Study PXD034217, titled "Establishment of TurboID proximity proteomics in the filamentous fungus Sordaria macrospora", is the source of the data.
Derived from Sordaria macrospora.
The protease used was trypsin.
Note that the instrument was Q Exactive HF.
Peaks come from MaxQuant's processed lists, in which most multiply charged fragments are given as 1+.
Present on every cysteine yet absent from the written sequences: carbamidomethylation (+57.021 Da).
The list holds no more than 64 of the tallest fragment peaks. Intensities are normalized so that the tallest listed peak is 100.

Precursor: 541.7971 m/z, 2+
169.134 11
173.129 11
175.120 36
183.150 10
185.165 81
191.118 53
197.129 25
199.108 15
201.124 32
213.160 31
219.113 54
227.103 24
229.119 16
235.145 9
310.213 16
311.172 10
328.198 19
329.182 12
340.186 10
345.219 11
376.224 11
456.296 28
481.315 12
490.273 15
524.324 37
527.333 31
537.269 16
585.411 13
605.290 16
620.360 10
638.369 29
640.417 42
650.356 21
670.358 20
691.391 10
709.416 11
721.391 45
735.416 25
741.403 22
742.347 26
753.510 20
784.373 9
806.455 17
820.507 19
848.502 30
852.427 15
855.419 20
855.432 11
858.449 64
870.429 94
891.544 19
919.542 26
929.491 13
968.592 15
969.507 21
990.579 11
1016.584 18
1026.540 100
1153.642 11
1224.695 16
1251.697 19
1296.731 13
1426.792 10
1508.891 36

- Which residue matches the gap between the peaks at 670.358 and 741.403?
  That is a gap of 71.045, so it matches alanine (A) (residue mass 71.037).

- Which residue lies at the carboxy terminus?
  It is lysine (K).

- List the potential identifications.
  IVEAFFATGK
Confidence: very high

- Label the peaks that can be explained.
  a(2) (185.165); b(2) (213.160); y(4) (376.224); y(6) (670.358); y(7) (741.403); y(8)-H2O (852.427); y(8) (870.429); y(9) (969.507)

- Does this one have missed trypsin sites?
  The peptide contains none.